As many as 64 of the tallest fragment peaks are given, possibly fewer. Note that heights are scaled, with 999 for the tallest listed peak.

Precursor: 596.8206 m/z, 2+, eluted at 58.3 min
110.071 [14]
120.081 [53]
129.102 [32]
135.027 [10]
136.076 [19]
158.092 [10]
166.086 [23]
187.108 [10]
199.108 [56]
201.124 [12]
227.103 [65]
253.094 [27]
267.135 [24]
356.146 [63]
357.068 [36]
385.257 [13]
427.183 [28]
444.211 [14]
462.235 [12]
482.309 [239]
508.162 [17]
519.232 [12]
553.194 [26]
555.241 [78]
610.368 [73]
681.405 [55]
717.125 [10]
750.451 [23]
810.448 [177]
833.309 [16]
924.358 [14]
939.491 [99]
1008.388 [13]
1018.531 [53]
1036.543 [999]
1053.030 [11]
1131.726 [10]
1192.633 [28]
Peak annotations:
385.26: y3
482.31: y4
610.37: y5
681.41: y6
810.45: y7
939.49: y8
1036.54: y9
1018.53: y9-H2O
129.10: a2
1192.63: precursor
199.11: int PE-CO
227.10: int PE
356.15: int PEE
427.18: int PEEA
555.24: int PEEAQ
Leading candidate: GVPEEAQPPRL
How sure: 0.99
Alternatives: none in contention
Mods: none; Molecular formula: C52H85N15O17; Calculated mass: 1191.6248 Da; Error: +1.6 ppm; Explained intensity: 83%; Bond coverage: 7 of 10; Source protein: B-cell CLL/lymphoma 7 protein family member C (BCL7C, Q8WUZ0); Position in protein: 133-143; Stretches of unproven order: G1-V2, P9-L11

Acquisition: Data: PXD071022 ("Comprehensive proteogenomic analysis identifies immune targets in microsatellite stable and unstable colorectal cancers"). Sample: Homo sapiens. Sample details: material: primary tumor tissue (colon); clinical group: colorectal adenocarcinoma; extract: HLA class I peptides (W6/32 immunoprecipitation). Protease treatment was omitted before the peptides were measured. Acquired on Orbitrap Ascend.